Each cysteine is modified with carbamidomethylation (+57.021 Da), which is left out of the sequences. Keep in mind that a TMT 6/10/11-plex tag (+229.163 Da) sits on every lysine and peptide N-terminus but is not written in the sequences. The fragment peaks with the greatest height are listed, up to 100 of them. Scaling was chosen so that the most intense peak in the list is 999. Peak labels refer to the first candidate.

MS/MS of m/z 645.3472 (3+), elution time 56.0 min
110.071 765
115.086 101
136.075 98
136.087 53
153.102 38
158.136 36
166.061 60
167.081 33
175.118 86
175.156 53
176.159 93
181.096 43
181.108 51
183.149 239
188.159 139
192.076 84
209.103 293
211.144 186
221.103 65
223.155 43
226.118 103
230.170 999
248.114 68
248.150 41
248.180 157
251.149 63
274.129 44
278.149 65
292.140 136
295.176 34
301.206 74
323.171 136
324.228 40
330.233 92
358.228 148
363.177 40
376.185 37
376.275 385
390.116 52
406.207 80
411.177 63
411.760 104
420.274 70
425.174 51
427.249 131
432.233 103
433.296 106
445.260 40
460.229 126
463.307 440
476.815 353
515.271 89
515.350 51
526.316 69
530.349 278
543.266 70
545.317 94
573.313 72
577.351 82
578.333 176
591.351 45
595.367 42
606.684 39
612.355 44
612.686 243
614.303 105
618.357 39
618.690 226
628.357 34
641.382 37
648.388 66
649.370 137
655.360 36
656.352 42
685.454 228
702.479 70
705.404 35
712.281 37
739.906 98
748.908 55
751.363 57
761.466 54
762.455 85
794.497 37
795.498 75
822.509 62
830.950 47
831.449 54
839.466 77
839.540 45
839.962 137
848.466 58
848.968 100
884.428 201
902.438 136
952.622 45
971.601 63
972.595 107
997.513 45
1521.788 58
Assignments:
y1 +K 376.275
y4 +GLR 702.479
y5 +H 839.540
y5(2+) 420.274
y6 +I 952.622
y6(2+) 476.815
y8(2+) +ND 591.351
y10(2+) +VE 705.404
b1 +Q 358.228
y2-17 515.350
y4-17 685.454
y5-17 822.509
y5-17(2+) 411.760
b2-98 427.249
b3-98 526.316
b4-98 655.360
b6-98 884.428
b7-98 997.513
a1 330.233
p-98(3+) 612.686
imm. H 110.071
intact tag 230.170
Call: QS[+79.9663]VENDIHGLRK
ID confidence: very high, 99%
PTMs: phosphorylation on S2; Elemental formula: C74[13C]8H139N22[15N]2O27P; Error: +0.5 ppm; Protein: Keratin, type I cytoskeletal 18 (KRT18, P05783); Species: Homo sapiens

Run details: The sample material stems from Homo sapiens. The sample: material: biliary tract cancer cells; strain: KKU-213; time: 30 min; extract: Fe(III)-IMAC phosphopeptide enrichment. Proteolysis was carried out with trypsin. Data were collected on Q Exactive.